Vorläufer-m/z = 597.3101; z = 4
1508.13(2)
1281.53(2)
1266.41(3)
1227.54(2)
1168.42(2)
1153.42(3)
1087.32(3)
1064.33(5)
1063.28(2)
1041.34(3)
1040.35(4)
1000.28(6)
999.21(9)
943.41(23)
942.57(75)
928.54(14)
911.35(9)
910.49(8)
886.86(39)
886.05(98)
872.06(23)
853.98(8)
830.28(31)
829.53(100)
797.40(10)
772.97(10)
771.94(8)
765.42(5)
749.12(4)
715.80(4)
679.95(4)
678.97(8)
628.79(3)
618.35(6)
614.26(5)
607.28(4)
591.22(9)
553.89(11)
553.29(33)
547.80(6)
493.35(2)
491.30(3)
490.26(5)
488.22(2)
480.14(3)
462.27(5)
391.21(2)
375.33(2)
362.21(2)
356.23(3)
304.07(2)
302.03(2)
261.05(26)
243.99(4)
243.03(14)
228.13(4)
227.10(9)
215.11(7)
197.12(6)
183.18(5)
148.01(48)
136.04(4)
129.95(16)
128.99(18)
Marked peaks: 136.04 -> imm. Y; 148.01 -> y1; 243.03 -> y2-H2O; 261.05 -> y2; 391.21 -> b3; 462.27 -> a4; 490.26 -> b4; 553.29 -> b14+++; 591.22 -> b15+++; 614.26 -> b10++; 618.35 -> b5; 678.97 -> b11++; 771.94 -> b13++; 829.53 -> b14++; 886.05 -> b15++; 942.57 -> b16++; 999.21 -> b17++; 1227.54 -> b10
Peptide call: KVYVKPDM(ox)HLEGEDLLLEIE
Estimated confidence: confident
Error: -1.0 ppm
Matched intensity: 57%
Protein match: Pyruvate carboxylase (LOC108715122, A0A1L8GCZ4)
Location: 1158-1177
Species: Xenopus laevis
Precursor neutral mass: 2385.211 Da

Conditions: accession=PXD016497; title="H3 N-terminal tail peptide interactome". Sample organism: Xenopus laevis. Conditions of this sample: material: egg extract; extract: biotinylated H3.3 N-terminal tail peptide pull-down, streptavidin beads. enzyme=trypsin. MS2 spectra: HCD, acquired on Orbitrap Fusion. The fragment scans are low resolution (about ±0.5 m/z).